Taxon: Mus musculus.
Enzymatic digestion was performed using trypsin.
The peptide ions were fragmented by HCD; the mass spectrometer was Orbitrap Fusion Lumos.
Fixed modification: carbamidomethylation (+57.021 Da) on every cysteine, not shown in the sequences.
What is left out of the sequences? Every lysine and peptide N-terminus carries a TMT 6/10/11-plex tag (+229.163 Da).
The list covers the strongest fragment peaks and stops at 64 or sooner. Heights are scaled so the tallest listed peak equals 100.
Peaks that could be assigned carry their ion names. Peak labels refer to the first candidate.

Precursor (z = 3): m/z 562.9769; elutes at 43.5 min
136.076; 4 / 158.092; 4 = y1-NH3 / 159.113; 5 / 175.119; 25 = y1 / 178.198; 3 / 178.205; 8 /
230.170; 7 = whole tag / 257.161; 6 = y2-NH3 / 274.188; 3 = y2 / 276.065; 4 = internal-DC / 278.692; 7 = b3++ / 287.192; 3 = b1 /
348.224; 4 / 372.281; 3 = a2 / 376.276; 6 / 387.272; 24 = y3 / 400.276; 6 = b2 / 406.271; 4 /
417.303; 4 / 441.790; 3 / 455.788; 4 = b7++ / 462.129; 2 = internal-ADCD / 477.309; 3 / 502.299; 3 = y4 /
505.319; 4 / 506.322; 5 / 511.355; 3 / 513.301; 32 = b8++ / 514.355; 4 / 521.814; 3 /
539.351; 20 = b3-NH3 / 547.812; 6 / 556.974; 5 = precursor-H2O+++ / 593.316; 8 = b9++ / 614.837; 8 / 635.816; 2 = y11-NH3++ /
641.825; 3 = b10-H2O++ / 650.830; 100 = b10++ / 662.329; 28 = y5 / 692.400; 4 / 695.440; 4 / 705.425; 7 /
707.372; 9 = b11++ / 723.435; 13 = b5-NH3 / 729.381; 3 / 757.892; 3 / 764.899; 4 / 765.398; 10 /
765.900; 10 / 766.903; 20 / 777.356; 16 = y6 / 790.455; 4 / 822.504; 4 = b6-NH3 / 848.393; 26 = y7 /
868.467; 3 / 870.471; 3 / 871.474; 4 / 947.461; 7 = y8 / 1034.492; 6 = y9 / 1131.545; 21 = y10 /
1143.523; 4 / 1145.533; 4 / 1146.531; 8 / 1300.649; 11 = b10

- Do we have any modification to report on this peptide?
  None to report.

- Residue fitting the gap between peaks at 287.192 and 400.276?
  A gap of 113.084 fits leucine or isoleucine (L/I), residue mass 113.084.

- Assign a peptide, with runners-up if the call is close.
  GLRPSVADCDIVR (0.99)